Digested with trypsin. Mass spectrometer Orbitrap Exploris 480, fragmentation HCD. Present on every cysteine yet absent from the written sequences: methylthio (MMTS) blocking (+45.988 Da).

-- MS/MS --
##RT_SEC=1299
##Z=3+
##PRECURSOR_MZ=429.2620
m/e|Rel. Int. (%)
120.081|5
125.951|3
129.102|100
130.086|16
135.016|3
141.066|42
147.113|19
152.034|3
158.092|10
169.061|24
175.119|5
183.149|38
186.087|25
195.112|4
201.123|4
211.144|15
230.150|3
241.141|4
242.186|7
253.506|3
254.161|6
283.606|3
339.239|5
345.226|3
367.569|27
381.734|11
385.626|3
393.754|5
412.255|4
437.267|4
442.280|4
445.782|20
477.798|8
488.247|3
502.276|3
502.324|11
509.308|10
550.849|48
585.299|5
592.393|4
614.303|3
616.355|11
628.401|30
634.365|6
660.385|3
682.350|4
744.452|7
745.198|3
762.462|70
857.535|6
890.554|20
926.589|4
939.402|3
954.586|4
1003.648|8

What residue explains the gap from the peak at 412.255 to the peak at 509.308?
Gap of 97.053 observed, consistent with residue mass 97.053 for proline (P).

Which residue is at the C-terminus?
Residue: lysine (K).

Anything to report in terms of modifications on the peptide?
None to report.

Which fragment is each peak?
147.11 is y(1), 412.26 is y(4), 509.31 is y(5), 762.46 is y(7), 381.73 is y(7) 2+, 890.55 is y(8), 445.78 is y(8) 2+, 1003.65 is y(9), 502.32 is y(9) 2+, 550.85 is y(10) 2+, 367.57 is y(10) 3+, 186.09 is b(2), 129.10 is y(1)-H2O, 130.09 is y(1)-NH3, 201.12 is y(2)-NH3, 437.27 is y(8)-NH3 2+, 169.06 is b(2)-NH3, 158.09 is a(2), 183.15 is PL-CO internal, 195.11 is PP internal, 211.14 is PL internal, 242.19 is LK internal, 254.16 is PR internal, 339.24 is PLK internal, 592.39 is PLKPR internal, 616.36 is PRPPPA internal

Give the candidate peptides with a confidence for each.
1) ANPLKPRPPPAK 99%